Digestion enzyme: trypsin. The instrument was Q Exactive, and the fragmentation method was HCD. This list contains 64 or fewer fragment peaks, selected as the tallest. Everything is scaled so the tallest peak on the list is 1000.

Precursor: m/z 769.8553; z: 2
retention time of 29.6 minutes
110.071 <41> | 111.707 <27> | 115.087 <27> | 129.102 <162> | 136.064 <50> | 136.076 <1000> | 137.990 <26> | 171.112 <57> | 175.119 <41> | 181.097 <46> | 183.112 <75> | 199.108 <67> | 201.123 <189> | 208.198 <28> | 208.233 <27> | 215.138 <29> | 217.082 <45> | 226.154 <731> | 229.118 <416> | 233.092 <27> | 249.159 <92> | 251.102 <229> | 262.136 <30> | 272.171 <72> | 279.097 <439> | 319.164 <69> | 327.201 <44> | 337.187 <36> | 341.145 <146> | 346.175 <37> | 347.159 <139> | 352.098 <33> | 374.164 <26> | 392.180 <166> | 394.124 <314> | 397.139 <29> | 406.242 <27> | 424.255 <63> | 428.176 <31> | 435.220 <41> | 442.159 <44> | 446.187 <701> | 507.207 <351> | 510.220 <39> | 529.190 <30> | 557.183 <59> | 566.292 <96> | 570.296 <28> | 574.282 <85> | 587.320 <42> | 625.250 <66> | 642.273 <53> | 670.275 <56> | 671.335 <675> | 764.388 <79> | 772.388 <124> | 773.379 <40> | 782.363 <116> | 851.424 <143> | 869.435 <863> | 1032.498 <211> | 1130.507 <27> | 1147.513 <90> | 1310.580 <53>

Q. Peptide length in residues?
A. Number of residues: 14.

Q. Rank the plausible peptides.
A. LDYDYPTPKPGGES
How sure: 99%

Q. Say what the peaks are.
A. 446.187 (y5) | 574.282 (y6) | 671.335 (y7) | 772.388 (y8) | 869.435 (y9) | 435.220 (y9^2) | 1032.498 (y10) | 1147.513 (y11) | 1310.580 (y12) | 229.118 (b2) | 392.180 (b3) | 507.207 (b4) | 670.275 (b5) | 217.082 (y2-H2O) | 428.176 (y5-H2O) | 851.424 (y9-H2O) | 1130.507 (y11-NH3) | 201.123 (a2) | 642.273 (a5) | 171.112 (int(PT-CO)) | 181.097 (int(PT-H2O)) | 199.108 (int(PT)) | 226.154 (int(PK)) | 251.102 (int(DY-CO)) | 279.097 (int(DY)) | 327.201 (int(TPK)) | 341.145 (int(PGGE)) | 394.124 (int(DYD)) | 424.255 (int(PTPK)) | 442.159 (int(YDY)) | 557.183 (int(DYDY)) | 566.292 (int(PKPGGE)) | 136.076 (imm(Y))